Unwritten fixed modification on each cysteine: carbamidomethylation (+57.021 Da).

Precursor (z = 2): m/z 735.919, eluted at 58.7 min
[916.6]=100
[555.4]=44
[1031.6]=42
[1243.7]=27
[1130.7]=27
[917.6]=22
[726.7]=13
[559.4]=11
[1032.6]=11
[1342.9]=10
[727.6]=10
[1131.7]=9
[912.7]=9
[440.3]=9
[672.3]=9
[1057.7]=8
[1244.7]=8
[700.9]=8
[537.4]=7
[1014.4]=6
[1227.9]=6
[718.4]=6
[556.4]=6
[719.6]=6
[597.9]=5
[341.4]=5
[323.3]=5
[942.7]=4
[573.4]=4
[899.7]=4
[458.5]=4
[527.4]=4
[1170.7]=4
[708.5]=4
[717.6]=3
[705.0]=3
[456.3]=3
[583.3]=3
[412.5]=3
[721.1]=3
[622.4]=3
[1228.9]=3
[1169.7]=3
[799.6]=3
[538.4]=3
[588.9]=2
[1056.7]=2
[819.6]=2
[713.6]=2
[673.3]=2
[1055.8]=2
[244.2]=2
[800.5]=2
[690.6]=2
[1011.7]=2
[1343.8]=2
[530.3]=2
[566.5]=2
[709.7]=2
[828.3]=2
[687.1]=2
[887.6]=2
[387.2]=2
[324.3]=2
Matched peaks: y2 = 244.2; b3-H2O = 323.3; b3 = 341.4; a4 = 412.5; b4 = 440.3; a5 = 527.4; b5-H2O = 537.4; b5 = 555.4; b5 M+1 = 556.4; y5 = 559.4; y11^2+ = 622.4; y6 = 672.3; y6 M+1 = 673.3; p-H2O^2+ = 726.7; b7 = 799.6; y7 = 819.6; b8 = 912.7; y8 = 916.6; y8 M+1 = 917.6; y9 = 1031.6; y9 M+1 = 1032.6; y10 = 1130.7; y10 M+1 = 1131.7; b11 = 1227.9; b11 M+1 = 1228.9; y11 = 1243.7; y11 M+1 = 1244.7; y12 = 1342.9; y12 M+1 = 1343.8
Top candidate: KVIVDPFISNNPK (very strong, 99%)
PTMs: none; Chemical formula: C68H111N17O19; Monoisotopic mass: 1469.8242 Da; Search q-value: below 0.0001; Taxon: Staphylococcus aureus; Stretches of unproven order: S9-N11, P12-K13

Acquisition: The biological source of the sample is Staphylococcus aureus subsp. aureus str. Newman. Experimental condition: strain: Newman; material: cells; medium: chemically defined medium without methionine; treatment: methionine addition after methionine deprivation; dose: 10 mM methionine; time: 240 min after methionine addition; method: Orbitrap Elite, label-free. Proteolytic enzyme: trypsin. Which fragmentation method? CID. Expect fragment mass errors of up to 0.5 m/z.